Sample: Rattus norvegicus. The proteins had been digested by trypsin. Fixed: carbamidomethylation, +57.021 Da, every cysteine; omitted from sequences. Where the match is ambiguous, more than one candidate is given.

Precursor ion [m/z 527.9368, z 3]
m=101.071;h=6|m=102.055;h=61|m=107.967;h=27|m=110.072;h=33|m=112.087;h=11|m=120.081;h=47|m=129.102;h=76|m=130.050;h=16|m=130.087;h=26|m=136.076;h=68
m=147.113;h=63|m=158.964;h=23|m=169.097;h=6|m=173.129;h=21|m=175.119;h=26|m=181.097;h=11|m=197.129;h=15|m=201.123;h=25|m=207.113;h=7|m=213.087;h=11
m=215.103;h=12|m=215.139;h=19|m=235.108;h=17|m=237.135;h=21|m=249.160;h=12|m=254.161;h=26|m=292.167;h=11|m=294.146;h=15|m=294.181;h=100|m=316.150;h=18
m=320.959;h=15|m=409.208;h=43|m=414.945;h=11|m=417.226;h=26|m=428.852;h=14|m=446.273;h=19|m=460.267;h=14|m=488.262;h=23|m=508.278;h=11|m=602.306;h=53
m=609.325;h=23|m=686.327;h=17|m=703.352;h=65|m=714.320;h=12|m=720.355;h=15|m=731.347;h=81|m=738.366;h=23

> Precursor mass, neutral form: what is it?
1580.789 Da, the result of (m/z minus 1.00728) times 3.

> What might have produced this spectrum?
* RPYANELETVDFK (99%)

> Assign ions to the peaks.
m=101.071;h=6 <?>|m=102.055;h=61 <imm(E)>|m=107.967;h=27 <?>|m=110.072;h=33 <?>|m=112.087;h=11 <imm(R-NH3)>|m=120.081;h=47 <imm(F)>|m=129.102;h=76 <y1-H2O>|m=130.050;h=16 <?>|m=130.087;h=26 <y1-NH3>|m=136.076;h=68 <imm(Y)>
m=147.113;h=63 <y1>|m=158.964;h=23 <?>|m=169.097;h=6 <?>|m=173.129;h=21 <int. TV-CO>|m=175.119;h=26 <?>|m=181.097;h=11 <?>|m=197.129;h=15 <?>|m=201.123;h=25 <int. TV>|m=207.113;h=7 <int. YA-CO>|m=213.087;h=11 <?>
m=215.103;h=12 <int. VD>|m=215.139;h=19 <?>|m=235.108;h=17 <int. YA>|m=237.135;h=21 <b2-NH3>|m=249.160;h=12 <?>|m=254.161;h=26 <b2>|m=292.167;h=11 <?>|m=294.146;h=15 <?>|m=294.181;h=100 <y2>|m=316.150;h=18 <int. TVD>
m=320.959;h=15 <?>|m=409.208;h=43 <y3>|m=414.945;h=11 <?>|m=417.226;h=26 <b3>|m=428.852;h=14 <?>|m=446.273;h=19 <?>|m=460.267;h=14 <a4>|m=488.262;h=23 <b4>|m=508.278;h=11 <y4>|m=602.306;h=53 <b5>
m=609.325;h=23 <y5>|m=686.327;h=17 <?>|m=703.352;h=65 <a6>|m=714.320;h=12 <b6-NH3>|m=720.355;h=15 <y6-H2O>|m=731.347;h=81 <b6>|m=738.366;h=23 <y6>